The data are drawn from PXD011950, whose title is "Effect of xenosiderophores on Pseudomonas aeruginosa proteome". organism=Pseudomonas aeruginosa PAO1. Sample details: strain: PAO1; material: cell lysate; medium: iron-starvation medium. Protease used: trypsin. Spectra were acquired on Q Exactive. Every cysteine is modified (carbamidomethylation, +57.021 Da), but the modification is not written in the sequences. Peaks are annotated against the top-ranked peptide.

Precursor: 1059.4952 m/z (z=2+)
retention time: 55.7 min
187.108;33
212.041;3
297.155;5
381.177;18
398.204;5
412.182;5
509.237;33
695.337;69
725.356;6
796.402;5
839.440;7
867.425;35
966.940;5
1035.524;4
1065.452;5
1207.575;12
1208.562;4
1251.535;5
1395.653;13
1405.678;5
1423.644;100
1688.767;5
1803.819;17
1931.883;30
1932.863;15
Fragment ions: y2+ at 187.11, y7+ at 695.34, y13+ at 1251.54, b7+ at 725.36, b8+ at 796.40, b9+ at 867.43, b11+ at 1035.52, b13+ at 1207.58, b15+ at 1423.64, b18+ at 1688.77, b19+ at 1803.82, b20+ at 1931.88, y3-H2O+ at 297.16, y4-H2O+ at 412.18, y11-H2O+ at 1065.45, a9+ at 839.44, a15+ at 1395.65, PPAD internal at 381.18, PPADQ internal at 509.24
Top hit: AARPEAEAAPAGDSEPPADQPA
Confidence in the match: 0.90
Modifications: none | Molecular formula: C88H136N26O35 | Calculated monoisotopic mass: 2116.9661 Da | Share of listed intensity explained: 92% | Bond coverage: 9 of 21 | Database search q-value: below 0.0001 | Species: Pseudomonas aeruginosa | Order not shown by the fragments: A1-E7, P10-A11, G12-D13, S14-E15, P16-A18, P21-A22